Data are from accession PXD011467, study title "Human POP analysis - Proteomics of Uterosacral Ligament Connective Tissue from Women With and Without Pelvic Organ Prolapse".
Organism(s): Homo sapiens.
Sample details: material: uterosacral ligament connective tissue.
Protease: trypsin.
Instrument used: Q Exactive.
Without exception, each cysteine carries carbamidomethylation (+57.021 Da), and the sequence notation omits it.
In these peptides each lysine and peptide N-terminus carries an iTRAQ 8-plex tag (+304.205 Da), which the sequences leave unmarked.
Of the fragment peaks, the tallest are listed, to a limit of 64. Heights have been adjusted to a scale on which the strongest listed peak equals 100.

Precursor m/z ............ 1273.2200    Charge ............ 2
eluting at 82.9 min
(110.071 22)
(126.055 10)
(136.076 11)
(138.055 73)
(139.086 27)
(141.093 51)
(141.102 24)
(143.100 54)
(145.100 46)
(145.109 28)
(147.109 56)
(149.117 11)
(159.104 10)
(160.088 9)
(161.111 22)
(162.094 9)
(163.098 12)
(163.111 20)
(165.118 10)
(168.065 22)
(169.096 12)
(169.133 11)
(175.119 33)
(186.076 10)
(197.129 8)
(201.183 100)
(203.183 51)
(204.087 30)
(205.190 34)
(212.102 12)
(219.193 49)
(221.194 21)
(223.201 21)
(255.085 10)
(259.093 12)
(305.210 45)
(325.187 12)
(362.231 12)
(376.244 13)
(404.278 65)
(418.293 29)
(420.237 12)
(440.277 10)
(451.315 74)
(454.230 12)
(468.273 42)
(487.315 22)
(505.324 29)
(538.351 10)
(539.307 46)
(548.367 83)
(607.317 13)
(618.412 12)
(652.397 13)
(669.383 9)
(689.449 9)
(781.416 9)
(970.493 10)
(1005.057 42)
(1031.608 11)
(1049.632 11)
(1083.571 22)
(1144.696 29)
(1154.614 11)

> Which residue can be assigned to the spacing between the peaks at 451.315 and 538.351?
The residue mass of serine (S) is 87.032, which matches the gap of 87.036.

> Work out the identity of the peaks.
* 451.315 = y1
* 538.351 = y2
* 669.383 = y3
* 1049.632 = y7
* 468.273 = b1
* 539.307 = b2
* 652.397 = b3
* 970.493 = b6
* 1083.571 = b7
* 1154.614 = b8
* 1031.608 = y7-H2O
* 1144.696 = y8-H2O
* 440.277 = a1
* 136.076 = imm Y
* 305.210 = whole tag

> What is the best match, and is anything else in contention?
YAICSALAASALPALVMSK (99%)

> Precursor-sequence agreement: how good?
Error in ppm: -0.6 (calculated m/z 1273.2207).